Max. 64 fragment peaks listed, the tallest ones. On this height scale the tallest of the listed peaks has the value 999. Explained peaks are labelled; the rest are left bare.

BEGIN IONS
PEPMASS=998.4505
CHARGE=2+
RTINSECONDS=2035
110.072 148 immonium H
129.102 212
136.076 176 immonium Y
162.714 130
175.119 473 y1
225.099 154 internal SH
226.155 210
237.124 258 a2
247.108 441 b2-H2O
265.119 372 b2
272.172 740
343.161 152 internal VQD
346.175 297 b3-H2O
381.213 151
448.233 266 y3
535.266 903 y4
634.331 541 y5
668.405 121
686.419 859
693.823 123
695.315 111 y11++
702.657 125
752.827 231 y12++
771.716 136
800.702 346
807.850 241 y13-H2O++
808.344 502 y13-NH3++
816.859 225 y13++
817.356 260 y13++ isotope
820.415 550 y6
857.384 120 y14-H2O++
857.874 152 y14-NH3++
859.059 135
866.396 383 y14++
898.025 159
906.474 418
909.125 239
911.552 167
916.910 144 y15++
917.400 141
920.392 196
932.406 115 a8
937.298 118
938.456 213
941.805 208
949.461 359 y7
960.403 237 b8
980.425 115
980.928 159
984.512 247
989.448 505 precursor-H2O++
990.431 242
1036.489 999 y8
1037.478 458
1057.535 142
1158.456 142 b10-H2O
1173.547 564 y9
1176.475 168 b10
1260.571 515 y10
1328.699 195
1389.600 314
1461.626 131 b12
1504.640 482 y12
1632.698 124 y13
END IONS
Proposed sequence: YTVQDESHSEWVSC[+71.0371]VR
Reliability: likely
Other contenders: none
Measured neutral mass: 1994.886 Da

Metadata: The sample originates from Homo sapiens. Enzyme used for proteolysis: trypsin. Measured on Orbitrap Exploris 240 (HCD).